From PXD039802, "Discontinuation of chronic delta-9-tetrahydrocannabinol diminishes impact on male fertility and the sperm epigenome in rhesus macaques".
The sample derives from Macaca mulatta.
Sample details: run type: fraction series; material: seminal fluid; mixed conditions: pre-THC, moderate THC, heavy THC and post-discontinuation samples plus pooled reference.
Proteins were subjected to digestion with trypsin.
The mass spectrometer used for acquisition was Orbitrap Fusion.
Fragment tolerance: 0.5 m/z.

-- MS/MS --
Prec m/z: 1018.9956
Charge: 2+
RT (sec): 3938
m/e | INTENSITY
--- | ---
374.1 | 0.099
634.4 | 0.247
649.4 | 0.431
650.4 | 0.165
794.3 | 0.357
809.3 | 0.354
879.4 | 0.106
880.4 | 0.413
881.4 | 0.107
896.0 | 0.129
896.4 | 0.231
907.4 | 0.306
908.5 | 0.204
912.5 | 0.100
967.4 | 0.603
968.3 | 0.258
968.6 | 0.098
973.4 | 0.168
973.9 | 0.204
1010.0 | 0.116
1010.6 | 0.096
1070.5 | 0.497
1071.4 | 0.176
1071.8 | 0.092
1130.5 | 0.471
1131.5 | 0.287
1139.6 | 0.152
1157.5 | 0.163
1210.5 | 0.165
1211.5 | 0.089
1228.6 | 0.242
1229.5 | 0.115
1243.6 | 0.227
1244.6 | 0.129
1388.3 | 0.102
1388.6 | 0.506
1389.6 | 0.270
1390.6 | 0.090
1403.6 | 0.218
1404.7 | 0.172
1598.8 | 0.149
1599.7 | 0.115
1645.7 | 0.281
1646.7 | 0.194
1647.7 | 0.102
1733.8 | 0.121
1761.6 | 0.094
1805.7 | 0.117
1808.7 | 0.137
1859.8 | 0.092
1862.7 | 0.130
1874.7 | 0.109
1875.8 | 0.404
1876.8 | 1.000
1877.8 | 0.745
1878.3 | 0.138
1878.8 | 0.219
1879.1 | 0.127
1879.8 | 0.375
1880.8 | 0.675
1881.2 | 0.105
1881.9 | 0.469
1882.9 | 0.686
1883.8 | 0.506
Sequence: [TMTpro]-SGGQC[Carbamidomethyl]LYSAC[Carbamidomethyl]PIYTR
Probability correct: 0.99
Chemical formula: C81[13C]7H138N22[15N]2O27S2
Monoisotopic mass: 2035.9780 Da
Mass error: -0.7 ppm
Backbone bonds with an ion: 10 of 14
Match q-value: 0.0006
Source protein: Beta-defensin 1 (DEFB1, O18794)
Protein positions: 40-54
Species: Macaca mulatta
Measured neutral mass: 2035.977 Da
Residues the ladder does not order: G2-Q4, P11-I12, Y13-T14
Identified fragments: y8 967.4; b10 1388.6; b7 1070.5; y9 1130.5; y5 649.4; y7 880.4; b5 794.3; y6 809.3; b6 907.4; y9 13C 1131.5; y14 1645.7; b10 13C 1389.6; y8 13C 968.3; b4 634.4; b9 1228.6; y10 1243.6; y11 1403.6; b6 13C 908.5; y14 13C 1646.7; b7 13C 1071.4; y11 13C 1404.7; y5 13C 650.4; b9-H2O 1210.5; b8 1157.5; b8-H2O 1139.6; b12 1598.8; b14 1862.7; y10 13C 1244.6; a13 1733.8; parent-H2O²⁺ 1010.0; b9 13C 1229.5; b12 13C 1599.7; y7 13C 881.4; a6 879.4; b9-H2O 13C 1211.5